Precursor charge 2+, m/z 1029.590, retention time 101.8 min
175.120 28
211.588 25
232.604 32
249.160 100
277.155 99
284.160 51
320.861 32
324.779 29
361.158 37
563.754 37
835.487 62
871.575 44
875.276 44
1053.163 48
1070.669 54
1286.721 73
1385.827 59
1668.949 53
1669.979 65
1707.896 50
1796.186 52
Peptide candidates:
- IYIPSVVTDGAASLINAIIK (probable)
Mods: none; Backbone bonds with an ion: 6 of 19; Observed mass: 2057.165 Da
Peak assignments: 871.575: y8+, 1070.669: y11+, 1286.721: y13+, 1385.827: y14+, 1668.949: y17+, 277.155: b2+, 249.160: a2+, 284.160: PSV internal

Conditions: Digest: trypsin. Fragmented using HCD.